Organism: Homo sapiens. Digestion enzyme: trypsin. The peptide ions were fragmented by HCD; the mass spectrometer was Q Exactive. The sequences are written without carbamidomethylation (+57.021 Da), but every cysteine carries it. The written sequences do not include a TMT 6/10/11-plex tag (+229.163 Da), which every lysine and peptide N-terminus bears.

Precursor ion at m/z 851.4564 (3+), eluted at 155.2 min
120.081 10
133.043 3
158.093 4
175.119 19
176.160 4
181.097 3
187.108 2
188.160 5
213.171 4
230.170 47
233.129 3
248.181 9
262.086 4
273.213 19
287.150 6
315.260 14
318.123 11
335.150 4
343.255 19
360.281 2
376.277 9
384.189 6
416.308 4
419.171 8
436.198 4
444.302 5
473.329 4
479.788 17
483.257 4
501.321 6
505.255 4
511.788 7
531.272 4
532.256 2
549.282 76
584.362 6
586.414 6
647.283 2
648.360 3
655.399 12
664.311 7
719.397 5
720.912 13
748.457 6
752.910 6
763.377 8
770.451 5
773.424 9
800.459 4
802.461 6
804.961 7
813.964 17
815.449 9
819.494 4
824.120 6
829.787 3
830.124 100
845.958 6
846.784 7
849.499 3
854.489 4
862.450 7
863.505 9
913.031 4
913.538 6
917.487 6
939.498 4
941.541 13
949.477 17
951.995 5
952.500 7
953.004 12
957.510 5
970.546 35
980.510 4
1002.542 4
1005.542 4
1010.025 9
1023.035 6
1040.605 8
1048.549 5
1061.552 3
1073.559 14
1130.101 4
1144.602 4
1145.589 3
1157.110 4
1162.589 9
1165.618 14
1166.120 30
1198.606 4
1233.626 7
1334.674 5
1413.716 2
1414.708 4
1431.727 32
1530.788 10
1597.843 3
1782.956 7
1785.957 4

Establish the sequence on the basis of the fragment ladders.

Precursor: m/z 851.4564; charge: 3+; neutral mass: 2551.347 Da.

y fragments, read from the C-terminus, starting with one water and one proton (19.018):
y1 175.119: +156.101 = R
y2 335.150: +160.031 = C(+57.02)
y3 436.198: +101.048 = T
y4 549.282: +113.084 = L/I
y5 664.311: +115.029 = D
y6 763.377: +99.066 = V
y7 862.450: +99.073 = V
y8 949.477: +87.027 = S
y9 1048.549: +99.072 = V
y10 1162.589: +114.040 = N
y11 1233.626: +71.037 = A
y12 1334.674: +101.048 = T
y13 1431.727: +97.053 = P
y14 1530.788: +99.061 = V
Last y ion to whole peptide (MH+): 1021.57 = a gap (residues unknown)

b ions, from the N-terminus, starting at a proton (1.007):
b1 343.255: +342.248 = L/I with the terminal +229.16
b2 444.302: +101.047 = T
b3 501.321: +57.019 = G
b4 648.360: +147.039 = M(+15.99)
b5 719.397: +71.037 = A

Given the precursor mass, the b ion at 719.397 and the y ion at 1530.788 break bonds that are 303.18 apart: a gap (could be F + R, in either order)

These singly charged ions give only part of the sequence: LTGM(+15.99)A{303.18}VPTANVSVVDLTCR. Read L as L or I.

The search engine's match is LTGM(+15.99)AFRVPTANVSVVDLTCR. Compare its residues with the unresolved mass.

FR weighs 303.170, for the gap of 303.18.
Whole peptide: calculated 2551.345 Da, measured 2551.347.

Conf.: secure, 99%
Fragment assignments: 830.124 prec-CH4SO^3+, 549.282 y4, 230.170 tag ion, 1431.727 y13, 175.119 y1, 343.255 b1, 949.477 y8, 315.260 a1, 953.004 y17^2+, 655.399 b5-CH4SO, 318.123 y2-NH3, 1530.788 y14, 120.081 imm F, 1162.589 y10, 763.377 y6, 419.171 y3-NH3, 511.788 b7^2+, 664.311 y5, 862.450 y7, 1233.626 y11, 917.487 y16^2+, 752.910 b12^2+, 501.321 b3, 802.461 b6-CH4SO, 584.362 b4-CH4SO, 845.958 b14^2+, 384.189 int(PTAN), 444.302 b2, 719.397 b5, 1048.549 y9, 1334.674 y12, 531.272 y4-H2O, 1002.542 b17^2+, 1414.708 y13-NH3, 1005.542 b7-NH3, 483.257 int(PTANV), 335.150 y2, 416.308 a2, 158.093 y1-NH3, 473.329 a3, 436.198 y3, 133.043 imm C(cam), 648.360 b4, 647.283 y5-NH3, 1413.716 y13-H2O, 532.256 y4-NH3